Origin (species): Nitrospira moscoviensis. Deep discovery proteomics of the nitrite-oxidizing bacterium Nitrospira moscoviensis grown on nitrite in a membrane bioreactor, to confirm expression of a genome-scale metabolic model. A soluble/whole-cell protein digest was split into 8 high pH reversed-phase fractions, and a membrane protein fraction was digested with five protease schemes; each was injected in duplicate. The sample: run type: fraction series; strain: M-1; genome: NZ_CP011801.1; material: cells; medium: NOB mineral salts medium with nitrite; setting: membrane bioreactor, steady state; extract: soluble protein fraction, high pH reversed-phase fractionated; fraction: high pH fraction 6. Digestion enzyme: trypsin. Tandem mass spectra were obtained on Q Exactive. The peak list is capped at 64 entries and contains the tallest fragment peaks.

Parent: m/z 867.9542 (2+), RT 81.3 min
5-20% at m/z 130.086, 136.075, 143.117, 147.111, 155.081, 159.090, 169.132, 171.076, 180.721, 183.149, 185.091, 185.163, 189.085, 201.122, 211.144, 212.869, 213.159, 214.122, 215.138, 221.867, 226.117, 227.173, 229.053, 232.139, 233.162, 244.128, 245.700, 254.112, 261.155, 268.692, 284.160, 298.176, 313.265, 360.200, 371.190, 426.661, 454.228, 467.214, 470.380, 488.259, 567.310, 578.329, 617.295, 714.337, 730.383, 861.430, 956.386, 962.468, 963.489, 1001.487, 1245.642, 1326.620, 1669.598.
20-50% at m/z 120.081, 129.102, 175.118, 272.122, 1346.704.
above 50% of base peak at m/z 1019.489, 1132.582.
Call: STTVTLIGTMLEQQGR
Probability correct: 99%
PTMs: none
Formula: C72H127N21O26S
Calculated mass: 1733.8982 Da
Error: -2.5 ppm
Explained intensity: 49%
Organism: Nitrospira moscoviensis
Neutral mass: 1733.894 Da
Order taken from the database: S1-T2, T3-V4
Peak assignments: {"y1": 175.12, "y2": 232.14, "y3": 360.20, "y4": 488.26, "y5": 617.30, "y6": 730.38, "y7": 861.43, "y8": 962.47, "y9": 1019.49, "y10": 1132.58, "y11": 1245.64, "y12": 1346.70, "b2": 189.09, "y9-H2O": 1001.49, "b2-H2O": 171.08, "b3-H2O": 272.12, "b4-H2O": 371.19, "TV internal": 201.12, "TL internal": 215.14, "LI internal": 227.17}